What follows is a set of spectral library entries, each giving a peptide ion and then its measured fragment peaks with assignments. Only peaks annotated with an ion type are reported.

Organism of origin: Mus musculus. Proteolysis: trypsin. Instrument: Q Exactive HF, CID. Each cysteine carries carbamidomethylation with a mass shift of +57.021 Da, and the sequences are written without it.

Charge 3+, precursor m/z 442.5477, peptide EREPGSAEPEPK
244.166 30 y2
286.156 19 b2
355.199 14 y3-H2O
387.200 21 a3
397.183 61 b3-H2O
415.195 62 b3
427.184 12 internal AEPE
470.261 100 y4
541.275 20 a5
569.266 100 b5
581.291 49 y5-H2O
599.313 31 y5
638.286 95 b6-H2O
656.305 51 b6
670.350 16 y6
699.340 41 a7
727.332 39 b7
828.391 12 a8
838.365 20 b8-H2O
856.382 22 b8
Reliability: near certain

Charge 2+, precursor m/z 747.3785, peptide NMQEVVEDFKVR
258.111 7 internal QE
274.188 9 y2
346.157 8 a3
374.146 16 b3
503.189 38 b4
549.349 18 y4
585.237 7 b5-NH3
602.265 17 b5
624.833 27 y10^2
664.375 18 y5
793.423 44 y6
892.494 52 y7
991.563 79 y8
1120.604 24 y9
1230.648 45 y10-H2O
1248.670 10 y10
1379.710 15 y11
1493.746 100 p
Reliability: near certain

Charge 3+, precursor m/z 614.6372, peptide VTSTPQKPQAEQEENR
289.163 7 y2
354.214 6 internal PQK
547.247 5 y4
608.639 4 p-H2O^3
675.309 10 y5
777.883 10 y13^2
804.349 7 y6
875.387 7 y7
1453.705 100 y12
1641.781 82 y14
1742.834 25 y15
Reliability: near certain

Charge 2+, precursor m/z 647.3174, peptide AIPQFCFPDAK
373.187 6 internal PQF
412.220 3 y4-H2O
430.227 10 y4
497.731 5 y8-H2O^2
533.217 4 internal PQFC
555.258 57 y9^2
577.299 6 y5
680.284 8 internal PQFCF
737.326 12 y6
884.401 25 y7
994.447 5 y8-H2O
995.427 4 y8-NH3
1012.460 14 y8
1092.481 15 y9-NH3
1109.508 100 y9
Reliability: near certain

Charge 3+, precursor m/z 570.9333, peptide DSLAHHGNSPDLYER
346.164 10 internal AHH
396.692 13 y6^2
467.223 29 y3
566.249 21 b11^2
580.308 39 y4
594.275 23 y10^2
594.778 30 y10^2 M+1
695.338 47 y5
700.319 13 b7-H2O
792.391 100 y6
832.370 11 b8
879.430 37 y7
1050.470 10 y9
1395.625 37 y12
1508.725 46 y13
1577.718 24 y14-H2O
1710.785 88 p
Reliability: near certain

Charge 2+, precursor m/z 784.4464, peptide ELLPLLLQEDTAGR
215.138 2 a2
243.134 9 b2
324.229 6 internal LLP
338.208 2 b3-H2O
356.221 5 b3
404.225 4 y4
435.261 3 b4-H2O
437.310 6 internal LLPL
453.269 2 b4
519.254 6 y5
538.357 2 a5
548.343 6 b5-H2O
566.363 5 b5
648.295 8 y6
661.426 5 b6-H2O
679.441 10 b6
775.926 2 p-NH3^2
776.353 22 y7
871.418 2 y8-H2O
889.440 31 y8
1002.523 12 y9
1115.607 4 y10
1212.660 100 y11
1325.743 21 y12
1567.861 7 p
Reliability: near certain